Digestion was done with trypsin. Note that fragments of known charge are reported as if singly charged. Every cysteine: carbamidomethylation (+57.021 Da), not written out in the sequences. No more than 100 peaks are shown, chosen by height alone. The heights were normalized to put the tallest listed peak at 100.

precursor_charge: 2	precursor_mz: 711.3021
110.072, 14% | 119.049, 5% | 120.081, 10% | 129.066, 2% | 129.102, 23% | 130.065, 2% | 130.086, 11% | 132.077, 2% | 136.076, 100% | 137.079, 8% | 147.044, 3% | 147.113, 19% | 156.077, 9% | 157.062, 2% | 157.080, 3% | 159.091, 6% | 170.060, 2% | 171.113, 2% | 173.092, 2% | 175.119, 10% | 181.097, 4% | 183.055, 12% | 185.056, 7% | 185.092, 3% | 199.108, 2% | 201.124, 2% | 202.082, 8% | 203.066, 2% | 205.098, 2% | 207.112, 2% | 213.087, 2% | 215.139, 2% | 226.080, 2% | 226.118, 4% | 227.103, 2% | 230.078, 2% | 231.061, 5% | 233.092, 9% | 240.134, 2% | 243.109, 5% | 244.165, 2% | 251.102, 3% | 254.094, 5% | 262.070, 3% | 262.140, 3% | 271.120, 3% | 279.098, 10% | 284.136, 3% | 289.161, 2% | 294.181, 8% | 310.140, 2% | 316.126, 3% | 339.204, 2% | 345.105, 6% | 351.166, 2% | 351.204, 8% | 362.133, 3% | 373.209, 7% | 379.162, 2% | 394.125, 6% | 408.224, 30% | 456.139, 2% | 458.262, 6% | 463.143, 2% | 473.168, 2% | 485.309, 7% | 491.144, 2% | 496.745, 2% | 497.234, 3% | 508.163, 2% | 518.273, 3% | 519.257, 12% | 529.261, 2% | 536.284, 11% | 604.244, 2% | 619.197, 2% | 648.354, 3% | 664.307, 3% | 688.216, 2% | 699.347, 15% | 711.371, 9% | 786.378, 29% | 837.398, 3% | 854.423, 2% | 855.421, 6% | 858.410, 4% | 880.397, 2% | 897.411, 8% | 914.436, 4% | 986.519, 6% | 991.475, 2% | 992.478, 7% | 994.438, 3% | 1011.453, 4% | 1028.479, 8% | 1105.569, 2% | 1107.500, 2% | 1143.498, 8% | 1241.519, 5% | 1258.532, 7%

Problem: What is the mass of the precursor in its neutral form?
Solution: Mass (neutral) 1420.590 Da, computed as (m/z − 1.00728) × 2.

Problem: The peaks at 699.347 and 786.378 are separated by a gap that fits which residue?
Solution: For a gap of 87.031, the match is serine (S), with residue mass 87.032.

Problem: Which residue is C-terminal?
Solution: Lysine (K)

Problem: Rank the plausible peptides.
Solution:
- YN[+0.9840]DNQSYQGGFK, firm

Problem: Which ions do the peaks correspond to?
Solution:
147.113	y1
294.181	y2
351.204	y3
408.224	y4
536.284	y5
699.347	y6
786.378	y7
914.436	y8
1028.479	y9
1143.498	y10
1258.532	y11
279.098	b2
394.125	b3
508.163	b4
129.102	y1-H2O
130.086	y1-NH3
519.257	y5-NH3
897.411	y8-NH3
1011.453	y9-NH3
262.070	b2-NH3
491.144	b4-NH3
619.197	b5-NH3
251.102	a2
202.082	internal DN-CO
203.066	internal N[+0.9840]D-CO
205.098	internal GF
230.078	internal DN
231.061	internal N[+0.9840]D
243.109	internal NQ
345.105	internal N[+0.9840]DN
379.162	internal QSY
120.081	F immonium
136.076	Y immonium
137.079	Y immonium isotope

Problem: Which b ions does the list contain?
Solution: b2, b3 and b4.

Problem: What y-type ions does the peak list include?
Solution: y1, y2, y3, y4, y5, y6, y7, y8, y9, y10 and y11.

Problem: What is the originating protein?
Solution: Caprin homolog (LOC118282058, A0A9R0F486, Spodoptera frugiperda), residues 576 to 587 (other genes whose proteins hold it: 2).

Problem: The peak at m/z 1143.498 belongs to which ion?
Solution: m/z 1143.498 corresponds to y10, i.e. the last 10 residues (DNQSYQGGFK), charge 1+.